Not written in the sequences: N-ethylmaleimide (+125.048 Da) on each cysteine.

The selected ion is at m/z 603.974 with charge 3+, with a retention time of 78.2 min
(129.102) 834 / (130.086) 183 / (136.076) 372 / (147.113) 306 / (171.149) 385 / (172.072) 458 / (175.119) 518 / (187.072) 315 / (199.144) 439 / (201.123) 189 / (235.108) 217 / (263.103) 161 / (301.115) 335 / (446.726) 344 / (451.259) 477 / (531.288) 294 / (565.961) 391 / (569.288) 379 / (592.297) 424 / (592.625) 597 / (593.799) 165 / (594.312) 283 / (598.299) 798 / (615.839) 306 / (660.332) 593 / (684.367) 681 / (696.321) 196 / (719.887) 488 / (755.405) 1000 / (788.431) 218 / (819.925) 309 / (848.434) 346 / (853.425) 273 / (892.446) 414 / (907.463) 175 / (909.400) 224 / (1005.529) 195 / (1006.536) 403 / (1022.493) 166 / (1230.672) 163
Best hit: NGEAAHSLELKEQIDR
Certainty: 99%
Other possibilities: none in contention
Share of listed intensity explained: 55%
Cleavages seen: 11 of 15
Neutral mass: 1808.900 Da
Marked peaks: 755.405 -> y13²⁺, 598.299 -> precursor-NH3³⁺, 684.367 -> y11²⁺, 660.332 -> y5, 175.119 -> y1, 719.887 -> y12²⁺, 451.259 -> y7²⁺, 172.072 -> b2, 565.961 -> y15³⁺, 848.434 -> y15²⁺, 301.115 -> b3, 187.072 -> internal GE, 819.925 -> y14²⁺, 615.839 -> y10²⁺, 531.288 -> y4, 909.400 -> b9, 788.431 -> y6, 201.123 -> internal SL, 1022.493 -> b10, 1230.672 -> y10

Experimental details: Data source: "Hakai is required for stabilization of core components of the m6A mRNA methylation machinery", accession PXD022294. The biological material was derived from Drosophila melanogaster. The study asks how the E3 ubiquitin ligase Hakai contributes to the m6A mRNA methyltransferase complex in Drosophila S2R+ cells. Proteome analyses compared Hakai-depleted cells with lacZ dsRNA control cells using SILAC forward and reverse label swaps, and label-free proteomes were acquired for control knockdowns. The sample: strain: S2R+; material: cells; genotype: control knockdown (lacZ dsRNA). The protease here was trypsin. Instrument = Q Exactive Plus; fragmentation = HCD.